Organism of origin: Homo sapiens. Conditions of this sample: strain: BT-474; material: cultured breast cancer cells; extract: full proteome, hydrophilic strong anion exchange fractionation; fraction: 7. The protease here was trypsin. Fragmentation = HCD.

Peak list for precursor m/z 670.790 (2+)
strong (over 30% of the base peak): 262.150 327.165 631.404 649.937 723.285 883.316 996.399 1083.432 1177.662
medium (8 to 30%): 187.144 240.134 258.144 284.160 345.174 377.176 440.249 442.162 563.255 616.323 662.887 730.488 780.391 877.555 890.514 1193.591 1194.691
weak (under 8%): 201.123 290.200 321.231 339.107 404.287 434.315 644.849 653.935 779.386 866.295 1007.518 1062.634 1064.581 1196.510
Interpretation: [Carbamyl]-TISLC[Carbamidomethyl]C[Carbamidomethyl]WDSR
Confidence: confident
Monoisotopic mass: 1339.5649 Da
Bonds covered: 8 of 9
Source protein: Cleavage stimulation factor subunit 1 (CSTF1, Q05048)
Neutral mass: 1339.565 Da
Residues whose order the peaks leave open: S9-R10
Ion assignments:
  883.32 y6
  1083.43 y8
  327.17 b3-H2O
  262.15 y2
  996.40 y7
  723.29 y5
  240.13 b2-H2O
  440.25 b4-H2O
  377.18 y3
  563.26 y4
  345.17 b3
  442.16 y6++
  258.14 b2
  1196.51 y9
  866.30 y6-NH3
  201.12 internal-IS